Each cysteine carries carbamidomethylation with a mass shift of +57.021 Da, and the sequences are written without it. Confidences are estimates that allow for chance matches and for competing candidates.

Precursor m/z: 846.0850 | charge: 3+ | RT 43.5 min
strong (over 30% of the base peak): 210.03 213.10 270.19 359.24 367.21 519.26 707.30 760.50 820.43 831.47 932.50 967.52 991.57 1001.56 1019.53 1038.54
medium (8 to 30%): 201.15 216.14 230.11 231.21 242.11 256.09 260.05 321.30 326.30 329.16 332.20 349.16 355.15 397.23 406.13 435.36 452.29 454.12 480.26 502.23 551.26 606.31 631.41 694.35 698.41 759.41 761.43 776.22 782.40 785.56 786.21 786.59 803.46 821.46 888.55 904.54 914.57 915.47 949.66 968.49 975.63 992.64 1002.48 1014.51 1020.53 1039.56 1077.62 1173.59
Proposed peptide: VRVFEEATSPGPDLAFLTSCPDK
Confidence: confident, 99%
Mods: only the fixed ones | Elemental formula: C112H174N28O37S | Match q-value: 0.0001 | Source protein: Protein FAM117A (FAM117A, Q9C073) | Organism: Homo sapiens | Precursor neutral mass: 2535.233 Da | Order taken from the database: V1-R2, F4-E5, P10-G11, P12-L14, P21-K23
What each peak is: b9 = 1019.53 | a9 = 991.57 | y3 = 359.24 | y8 = 967.52 | b9-H2O = 1001.56 | y6 = 707.30 | y9 = 1038.54 | y7 = 820.43 | b7 = 831.47 | b6 = 760.50 | b8 = 932.50 | y4 = 519.26 | b8-H2O = 914.57 | y5 = 606.31 | b5 = 631.41 | y7 13C = 821.46 | y9 13C = 1039.56 | y14^2 = 759.41 | y4-NH3 or b4 = 502.23 | b11 = 1173.59 | b15^2 = 785.56 | b3 = 355.15 | b2 = 256.09 | b6 13C = 761.43 | a8 = 904.54 | y8 13C = 968.49

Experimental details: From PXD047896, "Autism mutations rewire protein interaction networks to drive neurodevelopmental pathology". This sample is of Homo sapiens origin. Conditions of this sample: method: Orbitrap Fusion Lumos, label-free. Digested with trypsin. Fragmentation mode: HCD. Low-resolution MS/MS; allow 0.5 m/z on fragment masses.